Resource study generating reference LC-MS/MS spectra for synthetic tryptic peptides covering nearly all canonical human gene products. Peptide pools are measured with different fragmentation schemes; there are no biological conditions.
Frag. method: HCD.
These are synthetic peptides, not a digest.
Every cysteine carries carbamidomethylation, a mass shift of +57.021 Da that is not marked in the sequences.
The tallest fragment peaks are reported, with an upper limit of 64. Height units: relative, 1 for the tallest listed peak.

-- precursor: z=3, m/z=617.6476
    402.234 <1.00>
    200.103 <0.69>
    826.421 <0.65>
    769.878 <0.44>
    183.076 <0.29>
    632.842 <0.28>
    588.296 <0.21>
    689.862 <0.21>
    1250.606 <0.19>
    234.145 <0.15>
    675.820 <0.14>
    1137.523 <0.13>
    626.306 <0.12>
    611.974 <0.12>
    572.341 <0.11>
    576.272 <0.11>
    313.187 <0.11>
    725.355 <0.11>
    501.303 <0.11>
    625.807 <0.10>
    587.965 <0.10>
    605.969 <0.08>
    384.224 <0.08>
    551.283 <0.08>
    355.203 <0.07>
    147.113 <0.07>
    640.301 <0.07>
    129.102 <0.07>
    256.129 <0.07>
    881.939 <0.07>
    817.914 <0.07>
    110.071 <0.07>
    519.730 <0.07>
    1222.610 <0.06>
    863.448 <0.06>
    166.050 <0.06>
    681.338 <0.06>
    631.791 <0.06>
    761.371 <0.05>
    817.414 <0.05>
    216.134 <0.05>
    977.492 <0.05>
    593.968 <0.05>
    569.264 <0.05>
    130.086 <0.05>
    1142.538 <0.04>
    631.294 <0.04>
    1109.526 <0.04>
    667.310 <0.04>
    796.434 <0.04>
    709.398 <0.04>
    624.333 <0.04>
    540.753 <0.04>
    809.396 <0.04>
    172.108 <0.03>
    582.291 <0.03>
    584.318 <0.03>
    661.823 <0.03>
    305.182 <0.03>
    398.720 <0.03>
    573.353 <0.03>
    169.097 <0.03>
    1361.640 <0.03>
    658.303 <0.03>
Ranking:
- AQLCNPGRSASHAVPASK, 0.99
PTMs: only the fixed ones
Calculated mass: 1849.9217 Da
Bonds covered: 14 of 17
Neutral mass: 1849.921 Da
Order taken from the database: G7-A10
Peak assignments:
ion	m/z
y4	402.234
b2	200.103
y16^2	826.421
y15^2	769.878
b2-NH3	183.076
y13^2	632.842
y14^2	689.862
y2	234.145
b13^2	675.820
parent-NH3^3	611.974
y6	572.341
b3	313.187
b14^2	725.355
y5	501.303
y4-H2O	384.224
y16^3	551.283
y7^2	355.203
y1	147.113
b12^2	640.301
y1-H2O	129.102
int PAS	256.129
y17-NH3^2	881.939
y16-NH3^2	817.914
imm. H	110.071
b12-NH3^2	631.791
y15-NH3^2	761.371
y16-H2O^2	817.414
y2-H2O	216.134
y17^3	593.968
y1-NH3	130.086
b11	1142.538
b12-H2O^2	631.294
b13-NH3^2	667.310
y8	796.434
y7	709.398
y13-NH3^2	624.333
b16^2	809.396
a2	172.108
y12^2	584.318
y3	305.182
y8^2	398.720
int PA	169.097